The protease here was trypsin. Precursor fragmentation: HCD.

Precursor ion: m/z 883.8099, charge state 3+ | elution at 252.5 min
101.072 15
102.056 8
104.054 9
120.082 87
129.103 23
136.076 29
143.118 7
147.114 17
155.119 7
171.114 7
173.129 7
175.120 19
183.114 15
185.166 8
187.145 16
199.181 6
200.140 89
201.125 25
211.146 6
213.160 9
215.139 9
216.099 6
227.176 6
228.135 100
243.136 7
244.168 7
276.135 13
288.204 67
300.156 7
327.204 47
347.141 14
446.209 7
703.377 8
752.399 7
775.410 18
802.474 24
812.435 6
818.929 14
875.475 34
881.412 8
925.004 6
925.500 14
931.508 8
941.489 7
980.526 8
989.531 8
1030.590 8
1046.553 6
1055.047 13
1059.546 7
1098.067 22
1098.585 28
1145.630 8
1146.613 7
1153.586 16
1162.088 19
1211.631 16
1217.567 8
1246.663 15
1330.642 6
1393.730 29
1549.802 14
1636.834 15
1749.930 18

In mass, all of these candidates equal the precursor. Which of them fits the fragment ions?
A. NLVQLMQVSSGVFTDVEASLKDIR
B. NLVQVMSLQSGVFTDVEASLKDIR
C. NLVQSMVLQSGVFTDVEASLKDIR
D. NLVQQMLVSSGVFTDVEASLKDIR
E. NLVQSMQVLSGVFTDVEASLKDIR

Choose E, NLVQSMQVLSGVFTDVEASLKDIR. Tally of matched b and y ions: 17 for A, 17 for B, 17 for C, 17 for D and 20 for E.

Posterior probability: 0.99
Fragment matches: y1 175.120 | y2 288.204 | y7 802.474 | y8 931.508 | y9 1030.590 | y10 1145.630 | y11 1246.663 | y12 1393.730 | y14 1549.802 | y14^2 775.410 | y15 1636.834 | y15^2 818.929 | y16 1749.930 | y16^2 875.475 | y17^2 925.004 | y20^2 1098.067 | y21^2 1162.088 | y22^2 1211.631 | b2 228.135 | b3 327.204 | y18-17^2 980.526 | y21-17^2 1153.586 | a2 200.140 | int LS-28 173.129 | int LS-18 183.114 | int LV-28 185.166 | int LS 201.125 | int LV 213.160 | int QS 216.099 | int VEA 300.156 | int VQSM 446.209 | immonium Q 101.072 | immonium E 102.056 | immonium M 104.054 | immonium F 120.082 | y17^2 M+1 925.500